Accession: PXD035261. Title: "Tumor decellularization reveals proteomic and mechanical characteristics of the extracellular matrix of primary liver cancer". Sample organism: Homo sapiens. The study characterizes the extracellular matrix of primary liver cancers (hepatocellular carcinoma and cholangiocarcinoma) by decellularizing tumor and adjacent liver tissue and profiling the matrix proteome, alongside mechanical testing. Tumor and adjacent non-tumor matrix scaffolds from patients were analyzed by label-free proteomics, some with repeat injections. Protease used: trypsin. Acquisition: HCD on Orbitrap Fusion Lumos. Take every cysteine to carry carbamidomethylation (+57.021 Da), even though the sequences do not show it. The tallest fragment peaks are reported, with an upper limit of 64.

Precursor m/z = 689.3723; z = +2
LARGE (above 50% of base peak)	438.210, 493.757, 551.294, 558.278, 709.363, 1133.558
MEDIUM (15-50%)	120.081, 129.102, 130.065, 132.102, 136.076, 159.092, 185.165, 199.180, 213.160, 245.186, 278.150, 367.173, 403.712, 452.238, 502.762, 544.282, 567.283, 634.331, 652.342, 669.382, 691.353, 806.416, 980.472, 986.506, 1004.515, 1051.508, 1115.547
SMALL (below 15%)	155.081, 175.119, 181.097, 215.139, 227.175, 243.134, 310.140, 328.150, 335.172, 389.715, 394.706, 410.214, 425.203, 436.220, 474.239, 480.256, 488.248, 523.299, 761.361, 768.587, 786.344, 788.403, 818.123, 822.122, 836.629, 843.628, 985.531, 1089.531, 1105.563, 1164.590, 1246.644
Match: ASAHAITGPPTELI
Probability correct: 0.99
Modifications: none
Molecular formula: C61H100N16O20
Matched intensity: 69%
Protein: Collagen alpha-1(XIV) chain (COL14A1, Q05707)
Residues: 347-360
Taxon: Homo sapiens
Neutral mass: 1376.730 Da
Peak identities:
mz,ion
132.102,y1+
155.081,GP internal
215.139,IT internal
227.175,y2-H2O+
243.134,EL internal
245.186,y2+
310.140,PTE-H2O internal
328.150,PTE internal
367.173,b4+
394.706,b9-H2O++
403.712,b9++
410.214,a5+
425.203,PPTE internal
438.210,b5+
452.238,b10++
493.757,b11-H2O++
502.762,b11++
523.299,a6+
551.294,b6+
558.278,b12-H2O++
567.283,b12++
634.331,b7-H2O+
652.342,b7+
669.382,y6+
691.353,b8-H2O+
709.363,b8+
788.403,b9-H2O+
806.416,b9+
986.506,b11-H2O+
1004.515,b11+
1105.563,a12+
1115.547,b12-H2O+
1133.558,b12+
1246.644,b13+